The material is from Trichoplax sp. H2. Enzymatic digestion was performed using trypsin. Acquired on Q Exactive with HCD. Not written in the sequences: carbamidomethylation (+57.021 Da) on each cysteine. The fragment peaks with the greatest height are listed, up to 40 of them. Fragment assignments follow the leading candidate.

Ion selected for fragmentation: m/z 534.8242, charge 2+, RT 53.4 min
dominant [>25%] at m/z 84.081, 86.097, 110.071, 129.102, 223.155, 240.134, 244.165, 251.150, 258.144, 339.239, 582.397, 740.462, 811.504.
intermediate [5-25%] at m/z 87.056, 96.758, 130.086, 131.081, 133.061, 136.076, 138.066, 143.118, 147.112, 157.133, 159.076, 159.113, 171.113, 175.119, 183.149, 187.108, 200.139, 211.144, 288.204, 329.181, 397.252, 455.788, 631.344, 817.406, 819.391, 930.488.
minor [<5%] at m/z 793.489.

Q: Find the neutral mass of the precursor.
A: In daltons, 1067.634, from (m/z − 1.00728) × 2.

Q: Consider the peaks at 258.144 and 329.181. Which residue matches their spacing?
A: The difference is 71.037, which corresponds to alanine (A), residue mass 71.037.

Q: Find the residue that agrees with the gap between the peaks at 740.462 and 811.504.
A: The spacing comes out at 71.042. That corresponds to alanine (A), residue mass 71.037.

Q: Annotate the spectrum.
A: 84.08 (immonium K-NH3), 86.10 (immonium L/I), 129.10 (y1-H2O), 130.09 (y1-NH3), 131.08 (a2), 143.12 (int(VA-CO)), 147.11 (y1), 159.08 (b2), 159.11 (int(SV-CO)), 171.11 (int(VA)), 183.15 (int(PL-CO)), 187.11 (int(SV)), 211.14 (int(PL)), 240.13 (b3-H2O), 244.17 (y2), 258.14 (b3), 329.18 (b4), 339.24 (int(PLK)), 397.25 (y8-H2O^2+), 455.79 (y9^2+), 582.40 (y5), 740.46 (y7), 793.49 (y8-H2O), 811.50 (y8)

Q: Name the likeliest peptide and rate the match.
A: ASVAGTPLKPK
Reliability: almost certain

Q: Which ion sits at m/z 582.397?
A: At m/z 582.397 the ion is y5, which denotes the last 5 residues (PLKPK), charge 1+.

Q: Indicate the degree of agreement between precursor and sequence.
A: Using the theoretical m/z of 534.8242, one obtains an error of 0.0 ppm.